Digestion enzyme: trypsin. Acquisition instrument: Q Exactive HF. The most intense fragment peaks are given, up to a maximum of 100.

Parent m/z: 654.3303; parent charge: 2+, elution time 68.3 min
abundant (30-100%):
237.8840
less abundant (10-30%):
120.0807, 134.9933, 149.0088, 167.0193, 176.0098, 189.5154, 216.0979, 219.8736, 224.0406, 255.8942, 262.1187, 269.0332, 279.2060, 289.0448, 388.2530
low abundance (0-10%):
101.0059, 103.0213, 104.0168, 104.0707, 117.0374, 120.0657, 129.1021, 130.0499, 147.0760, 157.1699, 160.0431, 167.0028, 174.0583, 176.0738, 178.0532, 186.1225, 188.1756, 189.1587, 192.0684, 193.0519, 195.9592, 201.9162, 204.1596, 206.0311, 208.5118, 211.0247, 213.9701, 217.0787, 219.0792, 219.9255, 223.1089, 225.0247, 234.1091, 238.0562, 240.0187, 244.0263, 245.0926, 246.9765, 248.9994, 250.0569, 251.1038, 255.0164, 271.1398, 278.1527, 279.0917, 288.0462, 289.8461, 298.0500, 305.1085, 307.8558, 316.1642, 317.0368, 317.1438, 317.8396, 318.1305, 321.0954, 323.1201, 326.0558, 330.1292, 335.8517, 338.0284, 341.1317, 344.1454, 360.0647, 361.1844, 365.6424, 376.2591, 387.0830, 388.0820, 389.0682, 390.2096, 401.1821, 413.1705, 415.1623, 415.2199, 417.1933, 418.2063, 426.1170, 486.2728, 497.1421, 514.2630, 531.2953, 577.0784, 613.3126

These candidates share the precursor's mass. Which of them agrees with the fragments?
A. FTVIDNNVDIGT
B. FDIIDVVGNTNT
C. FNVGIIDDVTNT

The answer is C.

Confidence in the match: confident
Marked peaks: 120.0657 y1+, 234.1091 y2+, 262.1187 b2+, 361.1844 b3+, 418.2063 b4+, 531.2953 b5+, 216.0979 y2-H2O+, 217.0787 y2-NH3+, 317.1438 y3-H2O+, 318.1305 y3-NH3+, 417.1933 y4-NH3+, 245.0926 b2-NH3+, 401.1821 b4-NH3+, 514.2630 b5-NH3+, 120.0807 immonium F